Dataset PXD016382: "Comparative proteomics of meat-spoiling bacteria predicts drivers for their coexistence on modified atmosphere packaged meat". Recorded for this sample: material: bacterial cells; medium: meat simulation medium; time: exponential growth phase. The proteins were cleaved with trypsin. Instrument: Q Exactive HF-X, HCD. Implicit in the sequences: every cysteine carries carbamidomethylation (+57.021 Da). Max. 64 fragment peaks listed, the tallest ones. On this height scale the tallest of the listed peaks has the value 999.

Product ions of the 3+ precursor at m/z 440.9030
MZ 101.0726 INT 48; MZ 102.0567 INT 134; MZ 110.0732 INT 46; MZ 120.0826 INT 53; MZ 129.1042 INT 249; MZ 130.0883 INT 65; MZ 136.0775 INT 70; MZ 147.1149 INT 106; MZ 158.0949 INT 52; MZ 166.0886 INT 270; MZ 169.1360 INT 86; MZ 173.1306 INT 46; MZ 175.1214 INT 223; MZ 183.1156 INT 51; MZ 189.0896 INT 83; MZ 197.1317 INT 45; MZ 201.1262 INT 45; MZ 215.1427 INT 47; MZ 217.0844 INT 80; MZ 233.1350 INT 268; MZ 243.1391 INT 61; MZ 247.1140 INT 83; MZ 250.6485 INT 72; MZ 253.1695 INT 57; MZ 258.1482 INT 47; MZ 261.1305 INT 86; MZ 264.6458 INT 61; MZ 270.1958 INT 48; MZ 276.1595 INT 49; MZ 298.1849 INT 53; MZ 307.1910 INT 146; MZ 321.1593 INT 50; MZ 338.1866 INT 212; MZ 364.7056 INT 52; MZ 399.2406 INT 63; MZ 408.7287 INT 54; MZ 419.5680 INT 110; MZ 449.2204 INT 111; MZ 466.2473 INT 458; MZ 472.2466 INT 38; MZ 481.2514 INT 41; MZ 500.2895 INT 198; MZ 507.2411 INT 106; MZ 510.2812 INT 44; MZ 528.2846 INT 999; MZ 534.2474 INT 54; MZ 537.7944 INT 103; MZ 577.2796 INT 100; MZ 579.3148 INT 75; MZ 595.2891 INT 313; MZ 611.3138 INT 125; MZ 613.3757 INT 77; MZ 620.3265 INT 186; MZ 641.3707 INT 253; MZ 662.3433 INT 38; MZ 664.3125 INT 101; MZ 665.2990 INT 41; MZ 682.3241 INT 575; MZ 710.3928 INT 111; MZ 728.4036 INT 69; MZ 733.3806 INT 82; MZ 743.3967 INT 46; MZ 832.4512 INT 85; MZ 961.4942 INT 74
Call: VM[+15.9949]IEVAKEEEK (confidence 90%)
Mods: oxidation on M2
Bonds covered: 9 of 10
From protein: Co-chaperonin GroES (groES, A0A2R7ZWK1)
Residues whose order the peaks leave open: none
Interpreted peaks: {"102.0567": "imm(E)", "129.1042": "y1-H2O", "130.0883": "y1-NH3", "147.1149": "y1", "183.1156": "b2-CH4SO", "247.1140": "b2", "258.1482": "y2-H2O", "276.1595": "y2", "419.5680": "precursor-CH4SO^3", "472.2466": "y8-H2O^2", "481.2514": "y8^2", "534.2474": "y4", "537.7944": "y9^2", "579.3148": "y10-CH4SO^2", "611.3138": "y10^2", "662.3433": "y5", "733.3806": "y6", "832.4512": "y7", "961.4942": "y8"}
Probably co-isolated: LREEISEQYR [z=3] - y1 175.1214, b2 270.1958, y2 338.1866, b3 399.2406, y3 466.2473, b4 528.2846, y4 595.2891, b5 641.3707, y5 682.3241, b6 728.4036